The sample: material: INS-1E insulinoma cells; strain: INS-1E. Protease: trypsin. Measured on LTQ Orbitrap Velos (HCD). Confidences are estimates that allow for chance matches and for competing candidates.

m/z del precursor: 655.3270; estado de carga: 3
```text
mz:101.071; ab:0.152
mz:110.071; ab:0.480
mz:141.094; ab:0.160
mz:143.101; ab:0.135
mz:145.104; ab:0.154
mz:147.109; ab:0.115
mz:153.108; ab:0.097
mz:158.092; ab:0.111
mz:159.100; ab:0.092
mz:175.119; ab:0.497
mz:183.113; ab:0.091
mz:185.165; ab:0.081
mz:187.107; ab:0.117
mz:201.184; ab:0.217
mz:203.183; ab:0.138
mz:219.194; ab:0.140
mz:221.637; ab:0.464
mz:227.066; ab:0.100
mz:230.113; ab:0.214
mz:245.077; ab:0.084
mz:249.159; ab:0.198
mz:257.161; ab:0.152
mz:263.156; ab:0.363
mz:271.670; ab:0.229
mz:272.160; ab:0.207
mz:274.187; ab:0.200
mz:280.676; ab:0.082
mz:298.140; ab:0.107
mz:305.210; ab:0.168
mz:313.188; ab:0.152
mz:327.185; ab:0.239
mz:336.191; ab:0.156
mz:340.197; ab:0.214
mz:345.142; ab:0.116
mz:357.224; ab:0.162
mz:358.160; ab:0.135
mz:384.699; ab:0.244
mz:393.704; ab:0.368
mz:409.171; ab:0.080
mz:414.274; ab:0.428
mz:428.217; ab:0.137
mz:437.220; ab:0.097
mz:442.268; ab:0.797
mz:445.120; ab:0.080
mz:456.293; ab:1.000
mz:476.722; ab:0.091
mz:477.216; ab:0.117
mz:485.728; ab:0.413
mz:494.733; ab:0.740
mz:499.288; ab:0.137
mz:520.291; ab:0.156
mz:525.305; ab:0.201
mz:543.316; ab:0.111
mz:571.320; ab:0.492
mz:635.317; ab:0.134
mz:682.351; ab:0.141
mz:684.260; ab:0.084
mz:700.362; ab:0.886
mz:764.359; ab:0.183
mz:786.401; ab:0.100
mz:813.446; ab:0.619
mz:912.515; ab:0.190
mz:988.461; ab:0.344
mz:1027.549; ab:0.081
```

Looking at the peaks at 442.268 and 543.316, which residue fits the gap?
The step is 101.048; threonine (T) has residue mass 101.048 and matches it.

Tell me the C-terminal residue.
R, that is, arginine.

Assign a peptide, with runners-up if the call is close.
- [iTRAQ8plex]-HTQDSDVIEDVM[Oxidation]VR - high

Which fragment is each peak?
175.119	y1 +R
274.187	y2 +V
520.291	y4 +VM[Oxidation]
635.317	y5 +D
764.359	y6 +E
442.268	b1 +[iTRAQ8plex]-H
221.637	b1²⁺
543.316	b2 +T
272.160	b2²⁺
336.191	b3²⁺ +Q
786.401	b4 +D
393.704	b4²⁺
437.220	b5²⁺ +S
988.461	b6 +D
494.733	b6²⁺
158.092	y1-NH3
257.161	y2-NH3
357.224	y3-CH4SO
456.293	y4-CH4SO
571.320	y5-CH4SO
700.362	y6-CH4SO
813.446	y7-CH4SO
912.515	y8-CH4SO
1027.549	y9-CH4SO
525.305	b2-H2O
263.156	b2-H2O²⁺
327.185	b3-H2O²⁺
384.699	b4-H2O²⁺
428.217	b5-H2O²⁺
485.728	b6-H2O²⁺
414.274	a1
227.066	int ED-H2O
230.113	int TQ
245.077	int ED
345.142	int TQD
358.160	int IED
101.071	imm Q
110.071	imm H
305.210	tag ion

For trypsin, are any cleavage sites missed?
Zero.

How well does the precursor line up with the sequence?
The m/z calculates to 655.3281, so the error is -1.6 ppm.

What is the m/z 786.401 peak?
m/z 786.401 is b4: the first 4 residues (HTQD), charge 1+.